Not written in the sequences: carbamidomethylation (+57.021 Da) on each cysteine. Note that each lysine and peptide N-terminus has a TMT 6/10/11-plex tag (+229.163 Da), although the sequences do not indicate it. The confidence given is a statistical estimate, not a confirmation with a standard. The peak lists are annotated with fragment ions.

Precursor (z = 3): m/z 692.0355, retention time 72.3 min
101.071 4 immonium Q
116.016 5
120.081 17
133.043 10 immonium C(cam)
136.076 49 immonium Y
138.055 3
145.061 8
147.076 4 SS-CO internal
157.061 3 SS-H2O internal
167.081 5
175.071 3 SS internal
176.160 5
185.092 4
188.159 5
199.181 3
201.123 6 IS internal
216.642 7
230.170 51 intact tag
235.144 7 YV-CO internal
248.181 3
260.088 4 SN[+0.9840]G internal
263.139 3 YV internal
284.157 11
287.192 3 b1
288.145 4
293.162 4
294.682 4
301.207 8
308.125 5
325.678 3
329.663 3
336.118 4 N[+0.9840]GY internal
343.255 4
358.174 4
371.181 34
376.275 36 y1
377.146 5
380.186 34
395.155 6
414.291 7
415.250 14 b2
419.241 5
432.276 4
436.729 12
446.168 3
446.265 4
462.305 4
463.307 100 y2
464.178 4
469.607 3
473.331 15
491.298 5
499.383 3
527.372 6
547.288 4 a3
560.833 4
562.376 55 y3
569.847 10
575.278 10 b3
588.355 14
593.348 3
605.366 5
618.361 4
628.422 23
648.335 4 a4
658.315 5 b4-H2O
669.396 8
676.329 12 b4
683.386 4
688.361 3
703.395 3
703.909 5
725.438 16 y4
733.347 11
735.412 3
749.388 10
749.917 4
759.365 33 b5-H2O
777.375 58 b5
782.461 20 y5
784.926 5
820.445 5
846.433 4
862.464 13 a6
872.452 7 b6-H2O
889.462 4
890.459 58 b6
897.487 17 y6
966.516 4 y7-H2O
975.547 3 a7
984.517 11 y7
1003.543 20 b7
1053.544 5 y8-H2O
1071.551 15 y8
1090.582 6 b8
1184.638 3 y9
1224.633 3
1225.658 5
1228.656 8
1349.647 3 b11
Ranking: {"GQCTTLISSN[+0.9840]GYVSK": "99%"}
Mods: deamidation on N10 | Molecular formula: C83[13C]8H150N20[15N]2O30S | Precursor error: +1.4 ppm | Protein's organism: Equus caballus | Observed mass: 2073.085 Da

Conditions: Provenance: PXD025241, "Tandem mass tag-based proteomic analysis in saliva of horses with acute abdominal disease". The sample material stems from Equus caballus. The sample: material: saliva; mixed conditions: acute abdominal disease and healthy horses with pooled internal standard. Peptides were produced with trypsin as the protease. The mass spectrometer used for acquisition was Q Exactive Plus.